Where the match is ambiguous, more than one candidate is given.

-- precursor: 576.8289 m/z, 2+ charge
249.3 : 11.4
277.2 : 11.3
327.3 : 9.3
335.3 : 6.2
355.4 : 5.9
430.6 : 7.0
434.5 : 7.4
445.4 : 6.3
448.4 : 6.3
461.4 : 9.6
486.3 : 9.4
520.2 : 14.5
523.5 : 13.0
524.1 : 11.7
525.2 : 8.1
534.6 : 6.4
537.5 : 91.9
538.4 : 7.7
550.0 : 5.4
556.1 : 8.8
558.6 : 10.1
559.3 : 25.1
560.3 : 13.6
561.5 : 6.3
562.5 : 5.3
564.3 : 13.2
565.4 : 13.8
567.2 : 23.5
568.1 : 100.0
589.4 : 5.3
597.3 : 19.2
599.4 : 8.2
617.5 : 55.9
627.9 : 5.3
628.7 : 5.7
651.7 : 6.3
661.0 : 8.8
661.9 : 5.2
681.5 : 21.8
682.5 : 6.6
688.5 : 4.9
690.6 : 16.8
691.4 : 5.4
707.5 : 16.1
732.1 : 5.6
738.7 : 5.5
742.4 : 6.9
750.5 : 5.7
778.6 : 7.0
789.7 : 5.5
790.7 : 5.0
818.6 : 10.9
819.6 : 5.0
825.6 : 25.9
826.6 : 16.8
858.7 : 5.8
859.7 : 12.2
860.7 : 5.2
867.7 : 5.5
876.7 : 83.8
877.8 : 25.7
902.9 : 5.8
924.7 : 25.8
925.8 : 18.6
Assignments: y3 at 335.3; y4 at 448.4; y6 at 690.6; y7 at 789.7; y8 at 876.7; b2 at 277.2; b7 at 818.6; y8-H2O at 858.7; y8-NH3 at 859.7; b4-H2O at 445.4; a2 at 249.3; precursor-H2O^2 at 568.1; b7+i at 819.6; y8-NH3+i at 860.7; y8+i at 877.8
Peptide call: LYSVELLTSK
ID confidence: high
Other possibilities: n/a
Modified residues: none
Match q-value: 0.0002
Precursor neutral mass: 1151.643 Da
Order not fixed by the main ion series: L1-Y2, E5-L6, T8-K10

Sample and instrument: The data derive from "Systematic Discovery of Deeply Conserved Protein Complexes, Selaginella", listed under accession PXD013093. Derived from Selaginella moellendorffii. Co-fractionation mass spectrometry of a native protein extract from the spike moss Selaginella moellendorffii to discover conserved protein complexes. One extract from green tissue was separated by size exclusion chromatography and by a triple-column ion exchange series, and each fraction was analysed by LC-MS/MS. Sample details: run type: fraction series; material: green tissue; extract: native protein extract, size exclusion chromatography; fraction: SEC fraction 03. Digest: trypsin. Recorded on Orbitrap Fusion Lumos. The fragment scans are low resolution (about ±0.5 m/z).